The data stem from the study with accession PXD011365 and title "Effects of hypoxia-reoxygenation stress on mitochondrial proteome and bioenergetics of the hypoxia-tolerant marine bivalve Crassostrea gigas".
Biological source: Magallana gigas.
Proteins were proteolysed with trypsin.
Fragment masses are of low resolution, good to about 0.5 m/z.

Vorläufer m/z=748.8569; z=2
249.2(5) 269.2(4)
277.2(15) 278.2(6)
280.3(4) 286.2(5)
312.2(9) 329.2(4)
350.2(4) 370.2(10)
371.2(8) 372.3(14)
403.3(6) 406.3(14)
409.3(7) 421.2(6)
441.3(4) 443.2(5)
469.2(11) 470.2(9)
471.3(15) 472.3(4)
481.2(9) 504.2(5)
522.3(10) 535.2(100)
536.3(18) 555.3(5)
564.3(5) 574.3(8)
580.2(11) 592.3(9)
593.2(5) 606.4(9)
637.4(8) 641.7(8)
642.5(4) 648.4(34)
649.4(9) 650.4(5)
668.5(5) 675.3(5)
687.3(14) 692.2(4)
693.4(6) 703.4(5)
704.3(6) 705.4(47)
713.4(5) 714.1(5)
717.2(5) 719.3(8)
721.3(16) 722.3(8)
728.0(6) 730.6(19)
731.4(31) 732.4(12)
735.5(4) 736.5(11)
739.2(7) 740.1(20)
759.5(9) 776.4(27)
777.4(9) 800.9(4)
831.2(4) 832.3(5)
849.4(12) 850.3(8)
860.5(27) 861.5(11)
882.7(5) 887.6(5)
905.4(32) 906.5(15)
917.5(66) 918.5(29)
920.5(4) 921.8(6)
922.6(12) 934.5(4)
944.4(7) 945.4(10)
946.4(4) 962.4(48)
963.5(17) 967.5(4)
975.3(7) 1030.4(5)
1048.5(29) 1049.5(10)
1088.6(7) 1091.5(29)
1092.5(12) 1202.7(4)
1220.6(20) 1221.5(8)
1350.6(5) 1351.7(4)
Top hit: FEEWEQLPSGFK
P(correct): 99%
Modifications: none
Elemental formula: C71H97N15O21
Monoisotopic mass: 1495.6983 Da
Precursor neutral mass: 1495.699 Da
Order taken from the database: P8-F11
Peaks accounted for: 535.2 (y5), 962.4 (b7), 648.4 (y6), 905.4 (y8), 1091.5 (y9), 776.4 (y7), 1220.6 (y10), 740.1 (precursor-H2O²⁺), 536.3 (y5 13C), 963.5 (b7 13C), 721.3 (b5), 906.5 (y8 13C), 277.2 (b2 or y2-NH3), 406.3 (b3), 1092.5 (y9 13C), 849.4 (b6), 945.4 (b7-NH3), 777.4 (y7 13C), 592.3 (b4), 649.4 (y6 13C), 1221.5 (y10 13C), 574.3 (b4-H2O), 722.3 (b5 13C), 944.4 (b7-H2O), 421.2 (y4-NH3), 1350.6 (b11), 675.3 (y11²⁺), 832.3 (b6-NH3), 249.2 (a2), 703.4 (b5-H2O), 564.3 (a4), 1351.7 (b11 13C), 934.5 (a7), 1202.7 (y10-H2O), 831.2 (b6-H2O), 946.4 (b7-NH3 13C)